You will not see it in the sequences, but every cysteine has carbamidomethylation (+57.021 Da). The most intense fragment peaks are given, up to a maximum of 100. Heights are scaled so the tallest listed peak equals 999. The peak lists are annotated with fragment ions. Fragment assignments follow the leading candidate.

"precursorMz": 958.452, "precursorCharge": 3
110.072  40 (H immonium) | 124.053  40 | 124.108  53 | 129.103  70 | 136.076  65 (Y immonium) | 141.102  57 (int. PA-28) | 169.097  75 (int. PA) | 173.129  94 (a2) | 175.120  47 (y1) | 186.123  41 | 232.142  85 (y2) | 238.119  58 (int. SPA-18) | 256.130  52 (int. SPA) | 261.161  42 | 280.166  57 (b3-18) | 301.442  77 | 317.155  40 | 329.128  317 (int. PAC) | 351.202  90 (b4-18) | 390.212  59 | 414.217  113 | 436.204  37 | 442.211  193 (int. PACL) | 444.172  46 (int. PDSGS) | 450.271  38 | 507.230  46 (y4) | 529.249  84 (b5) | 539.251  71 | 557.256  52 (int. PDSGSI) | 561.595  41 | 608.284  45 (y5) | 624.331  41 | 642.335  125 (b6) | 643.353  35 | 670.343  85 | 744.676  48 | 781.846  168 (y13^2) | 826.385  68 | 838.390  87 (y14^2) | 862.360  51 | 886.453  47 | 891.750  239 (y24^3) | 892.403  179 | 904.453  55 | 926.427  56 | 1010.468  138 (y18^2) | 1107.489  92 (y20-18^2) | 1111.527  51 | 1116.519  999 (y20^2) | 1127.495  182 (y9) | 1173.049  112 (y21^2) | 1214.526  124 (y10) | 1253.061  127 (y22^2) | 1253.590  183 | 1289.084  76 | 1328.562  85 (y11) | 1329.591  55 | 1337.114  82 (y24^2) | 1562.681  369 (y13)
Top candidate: ISPACLPDSGSILPHNSPCYVTGW(+31.99)GR
Chance of being right: 85%
Alternatives: none
Share of listed intensity explained: 72%
Bond coverage: 14 of 25
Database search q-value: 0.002
Source protein: pancreatic elastase II (ela2, F1Q5I4)
Neutral mass: 2872.334 Da
Stretches of unproven order: I1-S2, P3-A4, P7-D8, S9-I12, P14-H15, P18-V21, G23-W24

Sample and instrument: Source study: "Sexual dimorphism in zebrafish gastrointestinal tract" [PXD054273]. In terms of species, the sample is from Danio rerio. Conditions of this sample: material: gastrointestinal tract. The digestion used trypsin. The instrument in this experiment was Q Exactive HF; ions were fragmented by HCD.